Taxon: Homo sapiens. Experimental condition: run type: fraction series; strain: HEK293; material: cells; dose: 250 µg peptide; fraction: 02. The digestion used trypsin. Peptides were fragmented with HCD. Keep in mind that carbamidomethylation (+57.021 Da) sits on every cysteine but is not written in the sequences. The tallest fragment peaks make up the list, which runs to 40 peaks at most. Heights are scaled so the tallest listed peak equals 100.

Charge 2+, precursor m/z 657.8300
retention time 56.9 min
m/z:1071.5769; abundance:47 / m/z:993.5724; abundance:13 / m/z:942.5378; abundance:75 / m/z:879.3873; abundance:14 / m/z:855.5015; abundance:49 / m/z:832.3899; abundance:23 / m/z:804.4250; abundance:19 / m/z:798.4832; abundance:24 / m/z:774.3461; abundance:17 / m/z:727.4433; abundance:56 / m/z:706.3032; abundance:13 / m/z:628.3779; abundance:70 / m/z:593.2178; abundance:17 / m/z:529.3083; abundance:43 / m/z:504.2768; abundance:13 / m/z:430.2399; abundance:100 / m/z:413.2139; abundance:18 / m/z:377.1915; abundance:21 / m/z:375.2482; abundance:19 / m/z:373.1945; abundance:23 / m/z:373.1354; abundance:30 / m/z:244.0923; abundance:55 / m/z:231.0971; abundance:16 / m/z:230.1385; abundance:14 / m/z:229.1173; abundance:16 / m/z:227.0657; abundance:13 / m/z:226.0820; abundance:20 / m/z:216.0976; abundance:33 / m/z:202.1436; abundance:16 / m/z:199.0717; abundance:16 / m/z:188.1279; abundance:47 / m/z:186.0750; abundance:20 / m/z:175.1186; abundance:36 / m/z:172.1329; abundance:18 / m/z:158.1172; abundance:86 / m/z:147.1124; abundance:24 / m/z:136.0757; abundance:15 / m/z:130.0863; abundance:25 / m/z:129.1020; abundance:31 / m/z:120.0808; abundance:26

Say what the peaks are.
y1 +R 175.1186, y4 +PGT 430.2399, y5 +V 529.3083, y6 +V 628.3779, y7 +V 727.4433, y8 +A 798.4832, y9 +G 855.5015, y10 +S 942.5378, y11 +E 1071.5769, b2 +NE 244.0923, b3 +E 373.1354, y4-17 413.2139, b2-18 226.0820, b2-17 227.0657, a2 216.0976

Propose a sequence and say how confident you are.
#1 NEESGAVVVPGTR: confident, 99%

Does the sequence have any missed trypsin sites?
Zero.

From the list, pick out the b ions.
b2 and b3.